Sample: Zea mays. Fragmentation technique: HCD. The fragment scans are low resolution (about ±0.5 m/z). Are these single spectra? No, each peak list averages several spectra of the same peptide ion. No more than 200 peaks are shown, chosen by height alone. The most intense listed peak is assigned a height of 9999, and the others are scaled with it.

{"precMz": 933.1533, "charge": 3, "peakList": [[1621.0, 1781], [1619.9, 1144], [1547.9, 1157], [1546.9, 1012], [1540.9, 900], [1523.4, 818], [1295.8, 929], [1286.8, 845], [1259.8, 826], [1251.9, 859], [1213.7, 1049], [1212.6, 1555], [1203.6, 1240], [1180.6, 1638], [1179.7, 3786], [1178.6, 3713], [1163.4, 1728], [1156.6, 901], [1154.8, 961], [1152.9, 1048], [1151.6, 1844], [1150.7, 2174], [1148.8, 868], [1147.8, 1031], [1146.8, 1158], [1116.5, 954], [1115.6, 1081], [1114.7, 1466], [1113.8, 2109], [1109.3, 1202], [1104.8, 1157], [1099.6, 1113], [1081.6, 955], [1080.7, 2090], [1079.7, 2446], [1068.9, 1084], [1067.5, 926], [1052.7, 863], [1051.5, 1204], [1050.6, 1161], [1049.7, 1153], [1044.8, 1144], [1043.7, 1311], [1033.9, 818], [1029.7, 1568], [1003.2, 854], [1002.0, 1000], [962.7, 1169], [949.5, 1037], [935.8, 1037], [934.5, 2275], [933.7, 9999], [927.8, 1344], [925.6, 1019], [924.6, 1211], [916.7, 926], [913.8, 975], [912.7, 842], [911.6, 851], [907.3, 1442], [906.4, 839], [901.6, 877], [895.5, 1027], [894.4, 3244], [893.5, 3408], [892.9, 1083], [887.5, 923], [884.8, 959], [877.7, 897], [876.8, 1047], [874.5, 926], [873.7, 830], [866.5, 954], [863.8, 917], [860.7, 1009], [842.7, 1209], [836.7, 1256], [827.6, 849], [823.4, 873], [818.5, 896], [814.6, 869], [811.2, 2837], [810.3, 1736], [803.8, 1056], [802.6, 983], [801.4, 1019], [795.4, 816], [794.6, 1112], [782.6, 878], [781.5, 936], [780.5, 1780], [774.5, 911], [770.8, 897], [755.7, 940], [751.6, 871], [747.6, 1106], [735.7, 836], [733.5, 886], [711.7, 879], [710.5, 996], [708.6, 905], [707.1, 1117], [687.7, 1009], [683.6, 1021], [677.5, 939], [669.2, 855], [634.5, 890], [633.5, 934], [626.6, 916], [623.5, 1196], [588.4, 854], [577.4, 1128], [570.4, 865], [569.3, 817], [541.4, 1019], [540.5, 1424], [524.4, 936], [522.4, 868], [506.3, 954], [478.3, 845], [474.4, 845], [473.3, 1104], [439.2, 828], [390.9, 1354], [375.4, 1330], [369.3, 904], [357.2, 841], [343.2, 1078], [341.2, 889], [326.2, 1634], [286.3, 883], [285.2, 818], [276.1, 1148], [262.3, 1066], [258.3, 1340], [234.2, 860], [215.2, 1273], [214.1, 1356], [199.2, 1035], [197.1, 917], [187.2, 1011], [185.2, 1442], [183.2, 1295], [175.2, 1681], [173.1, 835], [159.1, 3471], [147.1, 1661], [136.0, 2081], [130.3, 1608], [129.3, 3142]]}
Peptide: RMSGYNALWVPGVDHAGIATQVVVEK
Chance of being right: 99%
PTMs: none
Formula: C125H197N35O36S
Matched intensity: 23%
Bond coverage: 14 of 25
Stretches of unproven order: R1-A7, P11-G12, V13-D14, G17-I18, T20-V22
Peak assignments: 129.3: a1 or y1-18, 147.1: y1, 159.1: immonium W, 276.1: y2, 357.2: b3-18 or y3-18, 375.4: y3, 390.9: b7^2, 474.4: y4, 522.4: y10^2, 540.5: b9^2, 626.6: y12^2, 733.5: y14^2, 780.5: b7, 781.5: b7 13C, 802.6: y7, 842.7: b15^2, 873.7: y8, 893.5: b8, 1043.7: y10, 1079.7: b9, 1080.7: b9 13C, 1114.7: y11, 1115.6: y11 13C, 1178.6: b10, 1251.9: y12, 1546.9: b14, 1547.9: b14 13C, 1619.9: y16